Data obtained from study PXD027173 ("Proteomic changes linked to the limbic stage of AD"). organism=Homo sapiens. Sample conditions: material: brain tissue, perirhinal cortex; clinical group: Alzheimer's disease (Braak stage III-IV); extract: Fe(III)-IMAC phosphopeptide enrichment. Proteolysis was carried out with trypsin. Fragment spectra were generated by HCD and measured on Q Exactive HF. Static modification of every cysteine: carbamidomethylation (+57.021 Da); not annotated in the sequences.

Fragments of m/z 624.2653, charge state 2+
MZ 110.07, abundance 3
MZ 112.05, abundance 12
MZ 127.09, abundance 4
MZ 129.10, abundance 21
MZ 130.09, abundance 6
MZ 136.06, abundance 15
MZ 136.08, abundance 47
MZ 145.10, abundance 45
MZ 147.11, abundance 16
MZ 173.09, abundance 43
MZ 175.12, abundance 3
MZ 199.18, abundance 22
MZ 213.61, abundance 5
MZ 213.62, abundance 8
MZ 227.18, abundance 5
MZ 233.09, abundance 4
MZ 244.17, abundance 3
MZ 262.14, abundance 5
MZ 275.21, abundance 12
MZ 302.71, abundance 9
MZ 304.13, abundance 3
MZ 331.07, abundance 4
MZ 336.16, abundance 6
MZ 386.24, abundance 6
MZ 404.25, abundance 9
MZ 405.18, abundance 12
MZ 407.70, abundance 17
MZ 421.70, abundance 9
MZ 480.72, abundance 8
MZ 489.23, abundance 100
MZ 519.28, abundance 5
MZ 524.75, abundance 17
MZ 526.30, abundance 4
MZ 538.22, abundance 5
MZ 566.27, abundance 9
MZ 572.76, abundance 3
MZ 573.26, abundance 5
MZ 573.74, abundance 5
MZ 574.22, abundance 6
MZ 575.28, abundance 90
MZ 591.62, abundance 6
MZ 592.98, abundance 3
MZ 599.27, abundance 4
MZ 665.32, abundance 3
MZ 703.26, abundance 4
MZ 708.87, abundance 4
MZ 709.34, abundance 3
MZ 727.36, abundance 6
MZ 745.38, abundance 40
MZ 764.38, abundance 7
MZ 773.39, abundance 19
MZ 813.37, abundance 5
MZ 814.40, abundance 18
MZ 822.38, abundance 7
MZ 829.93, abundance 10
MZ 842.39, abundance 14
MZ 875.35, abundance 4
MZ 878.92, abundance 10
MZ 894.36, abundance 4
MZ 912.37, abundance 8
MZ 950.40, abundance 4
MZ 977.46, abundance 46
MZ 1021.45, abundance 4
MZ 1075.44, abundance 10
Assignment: TAYS(+79.97)PEDEKK
Chance of being right: 99%
Share of listed intensity explained: 71%; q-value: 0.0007; Source protein: Uncharacterized protein KIAA0513 (KIAA0513, O60268); Precursor neutral mass: 1246.516 Da; Peptide ends: one end was not made by the enzyme
Fragment matches: {"y1-H2O": 129.10, "y1-NH3": 130.09, "Imm-Y": 136.08, "a2": 145.10, "y1": 147.11, "b2": 173.09, "y2": 275.21, "internal YS(+79.97)": 331.07, "b3": 336.16, "y3-H2O": 386.24, "y3": 404.25, "b4-H3PO4": 405.18, "y7-H3PO4(2+)": 407.70, "y8-H3PO4(2+)": 489.23, "y4": 519.28, "y9-H3PO4(2+)": 524.75, "y8(2+)": 538.22, "y9(2+)": 573.74, "p-H3PO4(2+)": 575.28, "internal PEDEK": 599.27, "y6-H2O": 727.36, "y6": 745.38, "y7-H3PO4": 814.40, "b8-H3PO4": 875.35, "y7-H2O": 894.36, "y7": 912.37, "y8-H3PO4": 977.46, "y8": 1075.44}